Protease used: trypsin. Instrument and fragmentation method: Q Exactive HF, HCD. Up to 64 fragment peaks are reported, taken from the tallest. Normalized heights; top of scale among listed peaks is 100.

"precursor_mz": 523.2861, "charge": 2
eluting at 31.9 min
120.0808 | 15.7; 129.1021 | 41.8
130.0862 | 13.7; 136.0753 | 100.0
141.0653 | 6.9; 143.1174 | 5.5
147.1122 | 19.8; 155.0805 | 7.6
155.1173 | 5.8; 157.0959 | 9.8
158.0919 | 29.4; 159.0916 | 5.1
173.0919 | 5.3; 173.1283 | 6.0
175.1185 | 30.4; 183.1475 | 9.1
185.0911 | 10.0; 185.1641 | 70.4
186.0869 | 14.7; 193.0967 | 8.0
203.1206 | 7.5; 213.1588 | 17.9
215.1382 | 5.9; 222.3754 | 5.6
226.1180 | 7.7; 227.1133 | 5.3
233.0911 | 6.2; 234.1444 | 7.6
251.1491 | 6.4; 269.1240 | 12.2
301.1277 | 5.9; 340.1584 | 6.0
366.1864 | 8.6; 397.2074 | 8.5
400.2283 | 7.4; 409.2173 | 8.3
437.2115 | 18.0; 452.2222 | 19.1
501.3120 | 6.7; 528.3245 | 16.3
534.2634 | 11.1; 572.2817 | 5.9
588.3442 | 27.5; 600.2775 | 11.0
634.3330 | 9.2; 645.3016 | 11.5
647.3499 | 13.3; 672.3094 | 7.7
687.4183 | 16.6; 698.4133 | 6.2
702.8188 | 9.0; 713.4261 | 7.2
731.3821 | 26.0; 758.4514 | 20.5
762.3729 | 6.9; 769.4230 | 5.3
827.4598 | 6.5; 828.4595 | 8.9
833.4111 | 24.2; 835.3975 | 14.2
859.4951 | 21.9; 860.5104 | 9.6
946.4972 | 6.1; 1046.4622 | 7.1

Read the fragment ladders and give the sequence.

Given a precursor m/z of 523.2861 and a charge of 2+, the neutral mass equals 1044.558 Da.

The y ladder begins at 19.018 (water plus a proton) and is read from the C-terminus:
y1 147.1122: +128.0944 = K
y2 234.1444: +87.0322 = S
y3 397.2074: +163.0630 = Y
y4 534.2634: +137.0560 = H
y5 647.3499: +113.0865 = L/I
y6 762.3729: +115.0230 = D
y7 833.4111: +71.0382 = A
y8 946.4972: +113.0861 = L/I
How far from the last y ion to MH+? 99.07 = V

Answer: the peptide is VLADLHYSK, with calculated mass 1044.560 Da. Caveat: nothing in these steps tells L from I.

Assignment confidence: 0.99
Explained peaks: 129.1021 is y(1)-H2O | 130.0862 is y(1)-NH3 | 136.0753 is imm(Y) | 147.1122 is y(1) | 185.1641 is a(2) | 213.1588 is b(2) | 234.1444 is y(2) | 397.2074 is y(3) | 437.2115 is internal ADLH | 534.2634 is y(4) | 647.3499 is y(5) | 762.3729 is y(6) | 833.4111 is y(7) | 946.4972 is y(8)